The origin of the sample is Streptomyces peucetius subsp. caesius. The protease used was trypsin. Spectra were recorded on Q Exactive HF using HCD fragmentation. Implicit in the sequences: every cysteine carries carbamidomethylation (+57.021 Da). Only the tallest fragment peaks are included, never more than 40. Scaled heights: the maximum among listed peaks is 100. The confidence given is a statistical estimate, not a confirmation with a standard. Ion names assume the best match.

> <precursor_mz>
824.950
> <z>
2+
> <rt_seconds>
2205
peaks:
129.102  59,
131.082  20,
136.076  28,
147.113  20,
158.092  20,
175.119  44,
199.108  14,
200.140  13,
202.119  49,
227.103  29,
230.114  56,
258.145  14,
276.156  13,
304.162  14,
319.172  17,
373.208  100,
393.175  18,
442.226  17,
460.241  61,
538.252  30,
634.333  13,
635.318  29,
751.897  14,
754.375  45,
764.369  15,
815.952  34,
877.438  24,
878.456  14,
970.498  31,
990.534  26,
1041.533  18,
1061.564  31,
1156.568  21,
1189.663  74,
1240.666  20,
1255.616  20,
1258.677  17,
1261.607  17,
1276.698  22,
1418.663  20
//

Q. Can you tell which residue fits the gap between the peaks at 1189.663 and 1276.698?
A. With a residue mass of 87.032, serine (S) matches the gap of 87.035.

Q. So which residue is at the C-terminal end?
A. K, that is, lysine.

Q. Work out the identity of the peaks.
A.
y1: 147.113
y2: 276.156
y3: 373.208
y4: 460.241
b5: 635.318
b6: 764.369
b7: 877.438
b8: 990.534
b9: 1061.564
b10: 1189.663
b11: 1276.698
b13²⁺: 751.897
y1-H2O: 129.102
y2-H2O: 258.145
y4-H2O: 442.226
b11-H2O: 1258.677
precursor-H2O²⁺: 815.952
int PE-CO: 199.108
int AK: 200.140
int PE: 227.103
immonium Y: 136.076

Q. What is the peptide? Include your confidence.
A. SIRYDELLAKSPEK
Estimated confidence: 99%
Not ruled out: none close